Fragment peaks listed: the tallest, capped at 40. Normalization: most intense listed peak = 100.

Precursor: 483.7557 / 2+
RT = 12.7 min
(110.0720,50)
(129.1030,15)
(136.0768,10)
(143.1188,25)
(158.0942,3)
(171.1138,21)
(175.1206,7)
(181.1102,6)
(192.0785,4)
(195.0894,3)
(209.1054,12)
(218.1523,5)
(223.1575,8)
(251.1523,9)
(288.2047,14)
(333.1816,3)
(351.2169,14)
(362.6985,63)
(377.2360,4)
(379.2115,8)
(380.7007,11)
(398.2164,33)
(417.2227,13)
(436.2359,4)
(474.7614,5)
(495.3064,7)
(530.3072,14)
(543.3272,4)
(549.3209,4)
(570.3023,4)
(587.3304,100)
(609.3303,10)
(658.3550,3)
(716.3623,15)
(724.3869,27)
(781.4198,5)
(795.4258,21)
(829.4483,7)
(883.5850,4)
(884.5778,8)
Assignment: HLSPEDLR, firm
Mods: none
Calculated mass: 965.4930 Da
Precursor mass error: +3.9 ppm
Share of listed intensity explained: 19%
Bond coverage: 4 of 7
Measured neutral mass: 965.497 Da
Order not fixed by the main ion series: S3-D6
Peak identities:
ion	m/z
y1 +R	175.1206
y2 +L	288.2047
y6	716.3623
y7 +L	829.4483
b2 +HL	251.1523
y1-NH3	158.0942
a2	223.1575
imm H	110.0720

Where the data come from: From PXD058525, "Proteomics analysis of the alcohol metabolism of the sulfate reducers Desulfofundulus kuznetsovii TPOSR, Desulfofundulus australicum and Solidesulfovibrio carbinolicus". The digesting enzyme was trypsin. Data were collected with HCD fragmentation on Orbitrap Exploris 480.